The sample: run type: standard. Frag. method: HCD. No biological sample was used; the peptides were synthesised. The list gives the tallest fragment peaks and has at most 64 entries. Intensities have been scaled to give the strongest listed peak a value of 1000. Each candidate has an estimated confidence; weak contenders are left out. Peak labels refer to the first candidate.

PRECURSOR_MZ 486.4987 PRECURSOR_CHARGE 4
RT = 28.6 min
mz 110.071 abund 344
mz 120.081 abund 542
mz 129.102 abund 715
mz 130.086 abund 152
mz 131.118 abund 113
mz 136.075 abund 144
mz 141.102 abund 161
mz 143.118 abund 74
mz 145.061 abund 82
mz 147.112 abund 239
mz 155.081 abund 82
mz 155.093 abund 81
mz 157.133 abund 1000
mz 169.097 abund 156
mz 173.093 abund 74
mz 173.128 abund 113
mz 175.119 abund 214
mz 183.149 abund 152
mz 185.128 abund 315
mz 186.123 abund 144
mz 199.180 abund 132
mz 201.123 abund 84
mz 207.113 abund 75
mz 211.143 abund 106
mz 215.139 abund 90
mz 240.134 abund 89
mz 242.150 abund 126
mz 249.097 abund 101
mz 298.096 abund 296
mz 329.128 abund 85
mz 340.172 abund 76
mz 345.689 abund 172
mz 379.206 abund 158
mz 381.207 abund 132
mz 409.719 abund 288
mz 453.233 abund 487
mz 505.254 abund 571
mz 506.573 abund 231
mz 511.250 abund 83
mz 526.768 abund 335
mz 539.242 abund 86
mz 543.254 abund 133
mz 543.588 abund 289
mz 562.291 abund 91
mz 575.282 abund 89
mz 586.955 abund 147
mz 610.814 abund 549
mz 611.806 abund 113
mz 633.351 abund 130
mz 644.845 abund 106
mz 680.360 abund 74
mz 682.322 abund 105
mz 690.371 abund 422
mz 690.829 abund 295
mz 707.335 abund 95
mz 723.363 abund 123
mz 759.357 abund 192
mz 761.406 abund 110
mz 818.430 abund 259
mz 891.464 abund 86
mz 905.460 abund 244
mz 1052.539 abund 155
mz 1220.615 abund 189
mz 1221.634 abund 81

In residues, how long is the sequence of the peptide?
18 residues in total.

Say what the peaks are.
y1 +R 175.12; y4 +GC(cam)L 505.25; y5 +K 633.35; y6 +G 690.37; y6++ 345.69; y7 +A 761.41; y7++ 381.21; y8 +G 818.43; y8++ 409.72; y9 +S 905.46; y9++ 453.23; y10 +F 1052.54; y10++ 526.77; y11++ +A 562.29; y12 +P 1220.62; y12++ 610.81; y13++ +C(cam) 690.83; y14++ +H 759.36; y14+++ 506.57; y16+++ +LQ 586.96; b2 +AL 185.13; b6 723.36; y13-NH3++ 682.32; b9-NH3++ 511.25; a2 157.13; int(PA-CO) 141.10; int(SG) 145.06; int(PA) 169.10; int(GK) 186.12; int(LQ) 242.15; int(HC(cam)) 298.10; int(C(cam)PA) 329.13; int(LQH) 379.21; int(LQHC(cam)) 539.24; imm(H) 110.07; imm(F) 120.08

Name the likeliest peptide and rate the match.
ALLQHC(cam)PAFSGAGKGC(cam)LR
Match confidence: secure
Competing matches: none close